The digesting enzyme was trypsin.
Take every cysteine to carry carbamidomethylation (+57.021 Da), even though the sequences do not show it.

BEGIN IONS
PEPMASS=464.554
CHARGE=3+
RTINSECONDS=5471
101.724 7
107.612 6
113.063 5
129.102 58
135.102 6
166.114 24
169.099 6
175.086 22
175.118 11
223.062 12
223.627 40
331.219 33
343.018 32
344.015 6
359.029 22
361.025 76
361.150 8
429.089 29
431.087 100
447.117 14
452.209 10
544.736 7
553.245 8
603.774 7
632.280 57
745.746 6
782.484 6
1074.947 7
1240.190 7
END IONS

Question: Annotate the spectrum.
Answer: 175.12 -> y1, 331.22 -> y2, 166.11 -> y2 2+, 223.63 -> y3 2+, 553.25 -> y8 2+, 603.77 -> y9 2+, 632.28 -> y10 2+, 544.74 -> y8-NH3 2+, 169.10 -> b2-NH3

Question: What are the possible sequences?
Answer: KGTWM[+15.9949]NPDDRR
Assignment confidence: 95%
Also possible: KGTW[+15.9949]MNPDDRR 5%

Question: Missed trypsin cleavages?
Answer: n = 2; after K1 and R10.

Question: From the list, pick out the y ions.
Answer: y1, y2, y3, y8, y9 and y10.

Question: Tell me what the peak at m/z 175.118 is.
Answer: The ion y1 accounts for m/z 175.118: the last residue (R), charge 1+.